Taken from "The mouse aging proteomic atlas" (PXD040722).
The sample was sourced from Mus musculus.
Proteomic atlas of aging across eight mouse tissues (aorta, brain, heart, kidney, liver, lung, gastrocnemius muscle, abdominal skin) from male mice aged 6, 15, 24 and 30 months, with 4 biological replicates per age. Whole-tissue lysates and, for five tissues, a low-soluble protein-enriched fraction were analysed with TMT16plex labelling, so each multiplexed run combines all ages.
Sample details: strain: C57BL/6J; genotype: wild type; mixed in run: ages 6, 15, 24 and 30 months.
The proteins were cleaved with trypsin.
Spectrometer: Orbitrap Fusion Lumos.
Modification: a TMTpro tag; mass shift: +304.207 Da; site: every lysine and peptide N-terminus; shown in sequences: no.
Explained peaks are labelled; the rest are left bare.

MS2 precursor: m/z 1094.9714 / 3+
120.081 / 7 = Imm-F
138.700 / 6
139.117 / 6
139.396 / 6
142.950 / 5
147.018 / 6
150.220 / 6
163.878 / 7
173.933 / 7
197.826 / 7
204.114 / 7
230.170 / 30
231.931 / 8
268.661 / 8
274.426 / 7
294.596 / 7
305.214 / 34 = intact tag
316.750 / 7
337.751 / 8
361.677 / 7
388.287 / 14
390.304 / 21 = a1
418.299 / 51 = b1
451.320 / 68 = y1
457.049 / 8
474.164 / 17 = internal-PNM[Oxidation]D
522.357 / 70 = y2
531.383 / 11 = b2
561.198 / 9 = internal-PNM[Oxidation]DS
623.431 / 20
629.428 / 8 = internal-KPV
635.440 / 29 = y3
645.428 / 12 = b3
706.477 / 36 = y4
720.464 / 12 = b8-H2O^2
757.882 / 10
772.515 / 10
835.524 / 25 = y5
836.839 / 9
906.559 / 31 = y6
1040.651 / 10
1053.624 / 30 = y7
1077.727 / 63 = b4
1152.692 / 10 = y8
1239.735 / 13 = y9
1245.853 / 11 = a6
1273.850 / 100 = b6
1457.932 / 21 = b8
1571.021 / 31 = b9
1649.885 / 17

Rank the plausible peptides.
  ILNKPVPSLPNM[Oxidation]DSVFAEAIAK (near certain)

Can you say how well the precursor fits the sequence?
The calculated m/z equals 1094.9699; accordingly, the error equals +1.4 ppm.